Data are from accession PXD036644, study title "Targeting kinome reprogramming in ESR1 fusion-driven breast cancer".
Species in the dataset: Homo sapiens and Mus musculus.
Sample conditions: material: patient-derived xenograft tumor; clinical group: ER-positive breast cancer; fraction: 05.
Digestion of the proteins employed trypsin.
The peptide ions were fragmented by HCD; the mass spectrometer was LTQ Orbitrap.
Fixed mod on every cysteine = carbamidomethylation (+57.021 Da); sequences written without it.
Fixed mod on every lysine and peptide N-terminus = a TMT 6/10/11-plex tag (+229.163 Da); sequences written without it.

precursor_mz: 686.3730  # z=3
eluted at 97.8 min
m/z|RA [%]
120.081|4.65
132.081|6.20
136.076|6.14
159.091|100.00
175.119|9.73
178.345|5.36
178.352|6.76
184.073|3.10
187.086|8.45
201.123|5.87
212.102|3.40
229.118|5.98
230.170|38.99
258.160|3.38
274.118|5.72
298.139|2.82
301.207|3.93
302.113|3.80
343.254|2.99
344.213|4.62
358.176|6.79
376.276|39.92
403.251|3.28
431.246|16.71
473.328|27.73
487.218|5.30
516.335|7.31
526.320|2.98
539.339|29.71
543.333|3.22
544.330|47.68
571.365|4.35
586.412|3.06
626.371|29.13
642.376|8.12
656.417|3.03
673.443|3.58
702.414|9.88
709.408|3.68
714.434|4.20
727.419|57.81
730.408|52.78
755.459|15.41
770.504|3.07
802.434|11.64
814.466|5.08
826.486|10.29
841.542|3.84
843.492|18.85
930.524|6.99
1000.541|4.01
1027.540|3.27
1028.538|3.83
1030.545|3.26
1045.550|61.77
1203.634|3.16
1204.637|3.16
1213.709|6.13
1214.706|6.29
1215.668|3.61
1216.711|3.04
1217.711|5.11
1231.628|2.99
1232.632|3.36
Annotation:
* 159.091 = immonium W
* 1045.550 = b7
* 727.419 = y4
* 730.408 = b4
* 544.330 = b3
* 376.276 = y1
* 230.170 = cleaved tag
* 539.339 = y2
* 626.371 = y3
* 843.492 = b5
* 431.246 = b2
* 826.486 = y5
* 702.414 = a4
* 516.335 = a3
* 930.524 = b6
* 136.076 = immonium Y
* 201.123 = int SL
* 274.118 = int DW-28
* 344.213 = b1
* 1028.538 = b7-18 13C
* 302.113 = int DW
* 709.408 = y4-18
* 1232.632 = b8 13C
* 403.251 = a2
* 1027.540 = b7-18
* 1204.637 = a8 13C
* 1203.634 = a8
* 1231.628 = b8
* 526.320 = b3-18
Hits:
1. NSLWLSDWVTSYK - 99%
Modified residues: only the fixed ones; Formula: C91[13C]8H147N19[15N]2O26; Precursor error: -3.1 ppm; Cleavages seen: 12 of 12; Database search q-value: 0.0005; Order not shown by the fragments: none
Probably mixed in: LLDGWWVVR/2 at m/z 686.90, with y1 175.119, b3 571.365, y6 802.434, b5 814.466, b6 1000.541, y8 1030.545